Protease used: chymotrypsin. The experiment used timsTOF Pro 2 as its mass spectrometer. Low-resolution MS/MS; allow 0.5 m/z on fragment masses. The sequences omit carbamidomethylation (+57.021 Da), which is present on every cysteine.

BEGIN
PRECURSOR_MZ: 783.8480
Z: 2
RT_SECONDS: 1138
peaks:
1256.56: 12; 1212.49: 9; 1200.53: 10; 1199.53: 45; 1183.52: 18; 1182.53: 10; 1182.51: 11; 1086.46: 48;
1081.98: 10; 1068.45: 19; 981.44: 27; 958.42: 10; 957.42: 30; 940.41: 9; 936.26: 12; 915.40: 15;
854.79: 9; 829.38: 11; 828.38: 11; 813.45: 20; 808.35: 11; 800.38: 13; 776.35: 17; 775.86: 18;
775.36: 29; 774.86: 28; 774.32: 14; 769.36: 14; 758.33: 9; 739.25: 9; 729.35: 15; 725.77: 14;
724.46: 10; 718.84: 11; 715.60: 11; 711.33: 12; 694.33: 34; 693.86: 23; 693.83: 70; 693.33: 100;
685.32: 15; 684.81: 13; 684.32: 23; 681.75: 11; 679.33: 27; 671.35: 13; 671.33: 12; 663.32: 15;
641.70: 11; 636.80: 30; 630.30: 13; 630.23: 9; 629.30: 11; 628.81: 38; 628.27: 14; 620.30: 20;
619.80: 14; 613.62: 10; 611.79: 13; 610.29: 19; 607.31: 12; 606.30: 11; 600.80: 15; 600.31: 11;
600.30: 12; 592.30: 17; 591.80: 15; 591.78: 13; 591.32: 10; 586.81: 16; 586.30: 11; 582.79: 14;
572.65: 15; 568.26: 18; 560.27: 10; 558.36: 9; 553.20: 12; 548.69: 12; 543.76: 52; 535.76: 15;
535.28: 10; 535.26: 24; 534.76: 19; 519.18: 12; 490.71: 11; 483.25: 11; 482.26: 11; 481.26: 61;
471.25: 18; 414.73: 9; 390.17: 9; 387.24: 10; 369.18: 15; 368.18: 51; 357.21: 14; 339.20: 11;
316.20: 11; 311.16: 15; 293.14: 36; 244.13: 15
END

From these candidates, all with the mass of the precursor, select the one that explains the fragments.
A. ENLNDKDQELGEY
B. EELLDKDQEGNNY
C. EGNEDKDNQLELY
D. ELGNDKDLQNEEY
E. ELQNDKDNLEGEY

Choose A, ENLNDKDQELGEY.

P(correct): 99%
Fragment assignments:
311.16 y_2
368.18 y_3
481.26 y_4
610.29 y_5
981.44 y_8
244.13 b_2
357.21 b_3
471.25 b_4
586.30 b_5
829.38 b_7
957.42 b_8
1086.46 b_9
543.76 b_9++
1199.53 b_10
1256.56 b_11
628.81 b_11++
693.33 b_12++
293.14 y_2-H2O
592.30 y_5-H2O
339.20 b_3-H2O
568.26 b_5-H2O
940.41 b_8-NH3
1068.45 b_9-H2O
1182.51 b_10-NH3
774.86 precursor-H2O++
369.18 y_3 M+1
482.26 y_4 M+1
958.42 b_8 M+1
1200.53 b_10 M+1